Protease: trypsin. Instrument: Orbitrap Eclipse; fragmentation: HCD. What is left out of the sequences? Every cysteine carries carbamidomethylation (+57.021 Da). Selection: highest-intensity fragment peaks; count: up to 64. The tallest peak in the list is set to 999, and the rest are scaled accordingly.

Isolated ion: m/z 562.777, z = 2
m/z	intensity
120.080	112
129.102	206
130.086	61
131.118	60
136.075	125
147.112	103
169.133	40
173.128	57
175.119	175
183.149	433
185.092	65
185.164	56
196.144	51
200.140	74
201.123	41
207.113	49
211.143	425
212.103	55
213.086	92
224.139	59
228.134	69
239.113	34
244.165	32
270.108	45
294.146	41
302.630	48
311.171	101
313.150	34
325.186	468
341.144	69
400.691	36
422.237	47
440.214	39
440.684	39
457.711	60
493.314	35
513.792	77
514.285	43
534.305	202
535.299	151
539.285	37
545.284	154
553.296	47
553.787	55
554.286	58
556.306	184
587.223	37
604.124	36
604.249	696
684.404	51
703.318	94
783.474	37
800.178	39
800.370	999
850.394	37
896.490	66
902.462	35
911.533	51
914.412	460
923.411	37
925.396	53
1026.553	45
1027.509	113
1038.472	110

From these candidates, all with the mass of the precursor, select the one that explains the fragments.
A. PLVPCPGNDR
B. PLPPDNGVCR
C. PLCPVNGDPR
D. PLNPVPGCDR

PLNPVPGCDR, choice D.

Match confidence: 99%
Fragment ions: 175.119 is y1, 604.249 is y5, 302.630 is y5++, 703.318 is y6, 800.370 is y7, 400.691 is y7++, 914.412 is y8, 457.711 is y8++, 211.143 is b2, 325.186 is b3, 422.237 is b4, 587.223 is y5-NH3, 183.149 is a2, 200.140 is internal LN-CO, 212.103 is internal NP, 228.134 is internal LN, 311.171 is internal NPV